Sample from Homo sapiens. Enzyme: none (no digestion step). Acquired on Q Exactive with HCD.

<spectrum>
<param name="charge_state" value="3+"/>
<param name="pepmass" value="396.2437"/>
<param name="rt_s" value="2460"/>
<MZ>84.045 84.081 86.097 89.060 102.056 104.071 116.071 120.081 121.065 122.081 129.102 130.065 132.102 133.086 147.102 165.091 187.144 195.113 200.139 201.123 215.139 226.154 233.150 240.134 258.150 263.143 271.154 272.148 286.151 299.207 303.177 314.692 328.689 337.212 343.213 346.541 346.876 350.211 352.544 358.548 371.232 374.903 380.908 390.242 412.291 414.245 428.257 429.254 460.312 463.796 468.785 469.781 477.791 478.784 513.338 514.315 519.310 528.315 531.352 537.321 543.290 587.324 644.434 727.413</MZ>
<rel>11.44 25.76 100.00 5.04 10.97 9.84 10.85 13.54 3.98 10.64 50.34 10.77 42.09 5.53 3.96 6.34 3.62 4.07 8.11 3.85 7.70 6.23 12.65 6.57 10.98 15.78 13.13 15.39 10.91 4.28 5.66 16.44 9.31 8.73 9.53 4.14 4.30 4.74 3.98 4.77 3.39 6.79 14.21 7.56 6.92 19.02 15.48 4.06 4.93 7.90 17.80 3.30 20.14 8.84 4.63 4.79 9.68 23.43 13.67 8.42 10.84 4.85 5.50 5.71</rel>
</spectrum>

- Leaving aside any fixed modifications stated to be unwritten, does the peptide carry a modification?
  Negative.

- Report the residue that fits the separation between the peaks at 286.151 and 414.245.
  Observed difference: 128.094. Matching residue: lysine (K). Residue mass: 128.095.

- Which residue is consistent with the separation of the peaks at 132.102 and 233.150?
  The gap is 101.048, which matches threonine (T), residue mass 101.048.

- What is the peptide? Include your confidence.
  REKELAKVTI (very strong)

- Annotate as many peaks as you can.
  132.102 is y1+, 233.150 is y2+, 460.312 is y4+, 531.352 is y5+, 644.434 is y6+, 286.151 is b2+, 414.245 is b3+, 543.290 is b4+, 272.148 is b4++, 328.689 is b5++, 727.413 is b6+, 428.257 is b7++, 477.791 is b8++, 528.315 is b9++, 215.139 is y2-H2O+, 513.338 is y5-H2O+, 263.143 is b4-H2O++, 468.785 is b8-H2O++, 519.310 is b9-H2O++, 390.242 is p-H2O+++, 200.139 is AK internal, 201.123 is VT internal, 299.207 is AKV internal, 371.232 is KEL internal, 412.291 is LAKV internal, 84.045 is immonium E-H2O, 84.081 is immonium K-NH3, 86.097 is immonium L/I, 102.056 is immonium E

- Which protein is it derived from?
  Huntingtin-interacting protein K (HYPK, Q9NX55), residues 73 to 82.